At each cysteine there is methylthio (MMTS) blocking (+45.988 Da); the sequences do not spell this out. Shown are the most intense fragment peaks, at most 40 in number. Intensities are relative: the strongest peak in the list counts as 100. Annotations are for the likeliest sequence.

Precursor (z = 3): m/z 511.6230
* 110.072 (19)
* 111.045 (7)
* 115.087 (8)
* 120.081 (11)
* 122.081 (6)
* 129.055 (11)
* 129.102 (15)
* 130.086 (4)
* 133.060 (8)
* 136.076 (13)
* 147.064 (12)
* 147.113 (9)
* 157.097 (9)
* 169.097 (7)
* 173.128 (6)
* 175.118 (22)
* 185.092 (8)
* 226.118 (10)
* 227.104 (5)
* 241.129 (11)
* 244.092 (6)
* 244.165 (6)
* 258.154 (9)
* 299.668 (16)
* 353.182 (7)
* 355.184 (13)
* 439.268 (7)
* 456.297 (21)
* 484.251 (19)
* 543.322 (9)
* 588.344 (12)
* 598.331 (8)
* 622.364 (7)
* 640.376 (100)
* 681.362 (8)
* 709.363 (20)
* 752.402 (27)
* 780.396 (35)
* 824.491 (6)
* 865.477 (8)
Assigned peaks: 640.376 (y6) | 780.396 (b7) | 752.402 (a7) | 175.118 (y1) | 456.297 (y4) | 709.363 (b6) | 484.251 (b4) | 355.184 (b6^2) | 241.129 (b2-NH3) | 226.118 (int. PQ) | 157.097 (int. PS-CO) | 543.322 (y5) | 258.154 (b2) | 185.092 (int. PS) | 681.362 (a6) | 622.364 (y6-H2O) | 169.097 (int. PA) | 439.268 (y4-NH3) | 353.182 (int. PSPA) | 824.491 (y8) | 227.104 (int. PE)
Match: TRPEPQALPSPAIR
Conf.: 99%
Precursor mass error: +0.1 ppm | Share of listed intensity explained: 66% | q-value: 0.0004 | Protein match: Probable ATP-dependent RNA helicase DDX17 (DDX17, Q92841) | Position in protein: 55-68 | Neutral mass: 1531.847 Da | Cleavage: one end was not made by the enzyme

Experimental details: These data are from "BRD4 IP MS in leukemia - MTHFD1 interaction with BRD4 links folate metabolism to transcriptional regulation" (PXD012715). The sample under study is from Homo sapiens. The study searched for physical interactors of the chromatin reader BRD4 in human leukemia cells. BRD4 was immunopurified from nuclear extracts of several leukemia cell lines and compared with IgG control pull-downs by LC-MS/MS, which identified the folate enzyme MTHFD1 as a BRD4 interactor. Sample conditions: material: nuclear extract of leukemia cells; treatment: anti-BRD4 pull-down; extract: BRD4 immunopurification, on-bead digest. Enzyme used for proteolysis: trypsin. Spectra from Q Exactive, fragmentation method HCD.